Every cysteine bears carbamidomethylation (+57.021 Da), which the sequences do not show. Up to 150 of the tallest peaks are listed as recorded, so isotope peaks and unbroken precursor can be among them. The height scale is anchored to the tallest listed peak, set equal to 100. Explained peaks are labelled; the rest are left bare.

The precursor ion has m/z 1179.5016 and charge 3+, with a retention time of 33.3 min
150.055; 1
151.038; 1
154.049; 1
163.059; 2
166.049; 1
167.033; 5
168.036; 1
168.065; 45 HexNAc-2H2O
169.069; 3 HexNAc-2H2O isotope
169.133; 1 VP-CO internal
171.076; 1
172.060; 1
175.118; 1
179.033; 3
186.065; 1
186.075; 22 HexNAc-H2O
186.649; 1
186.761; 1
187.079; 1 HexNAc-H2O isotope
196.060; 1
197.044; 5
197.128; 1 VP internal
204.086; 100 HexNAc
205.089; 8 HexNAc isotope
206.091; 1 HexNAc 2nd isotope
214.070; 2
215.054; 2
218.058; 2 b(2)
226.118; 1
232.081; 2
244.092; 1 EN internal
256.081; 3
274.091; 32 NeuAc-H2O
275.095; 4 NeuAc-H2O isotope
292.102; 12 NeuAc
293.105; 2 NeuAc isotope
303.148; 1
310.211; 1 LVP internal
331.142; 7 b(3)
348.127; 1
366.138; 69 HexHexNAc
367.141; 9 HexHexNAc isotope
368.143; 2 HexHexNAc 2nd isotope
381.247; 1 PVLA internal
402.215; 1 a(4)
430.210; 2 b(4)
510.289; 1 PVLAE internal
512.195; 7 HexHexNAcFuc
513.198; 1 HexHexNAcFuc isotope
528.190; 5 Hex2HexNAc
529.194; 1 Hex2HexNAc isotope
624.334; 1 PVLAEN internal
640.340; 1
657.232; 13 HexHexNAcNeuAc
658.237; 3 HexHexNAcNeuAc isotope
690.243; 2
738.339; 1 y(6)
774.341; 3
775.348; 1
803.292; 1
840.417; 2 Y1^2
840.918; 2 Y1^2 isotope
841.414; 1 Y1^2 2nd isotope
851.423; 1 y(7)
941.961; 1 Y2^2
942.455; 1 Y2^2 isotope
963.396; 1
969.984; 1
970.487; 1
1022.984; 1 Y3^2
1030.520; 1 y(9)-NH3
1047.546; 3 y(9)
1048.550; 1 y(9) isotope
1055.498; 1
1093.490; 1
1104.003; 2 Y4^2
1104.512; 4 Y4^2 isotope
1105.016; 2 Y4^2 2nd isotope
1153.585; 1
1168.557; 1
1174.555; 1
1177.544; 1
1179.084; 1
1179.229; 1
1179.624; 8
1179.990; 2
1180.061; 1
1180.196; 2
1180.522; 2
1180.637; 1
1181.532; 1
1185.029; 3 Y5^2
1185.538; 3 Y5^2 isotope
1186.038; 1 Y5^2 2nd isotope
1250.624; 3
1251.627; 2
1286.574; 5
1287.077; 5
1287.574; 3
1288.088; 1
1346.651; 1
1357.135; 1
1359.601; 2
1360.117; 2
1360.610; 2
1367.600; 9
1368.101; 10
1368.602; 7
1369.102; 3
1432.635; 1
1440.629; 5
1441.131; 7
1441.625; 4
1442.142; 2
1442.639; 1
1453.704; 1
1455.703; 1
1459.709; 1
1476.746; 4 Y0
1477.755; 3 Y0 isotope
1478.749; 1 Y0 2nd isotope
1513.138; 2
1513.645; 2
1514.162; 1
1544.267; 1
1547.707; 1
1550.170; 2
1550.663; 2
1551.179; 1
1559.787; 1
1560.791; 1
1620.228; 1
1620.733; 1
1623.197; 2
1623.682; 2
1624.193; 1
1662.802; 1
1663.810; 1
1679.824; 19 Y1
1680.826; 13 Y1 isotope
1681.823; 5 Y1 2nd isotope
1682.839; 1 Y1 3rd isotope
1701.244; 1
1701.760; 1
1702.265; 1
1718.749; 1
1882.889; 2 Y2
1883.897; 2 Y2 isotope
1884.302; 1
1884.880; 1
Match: CGLVPVLAENYN(+2059.73)K, probability 0.90
Modified residues: an N-glycan of composition HexNAc4Hex5Fuc1NeuAc1 on N12
Molecular formula: C144H234N22O77S
Mass error: +1.1 ppm
Matched intensity: 71%
Backbone bonds with an ion: 5 of 12
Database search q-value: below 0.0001
Stretches of unproven order: C1-G2, P5-V6, A8-K13

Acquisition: Digestion protease: trypsin. Fragmentation | HCD.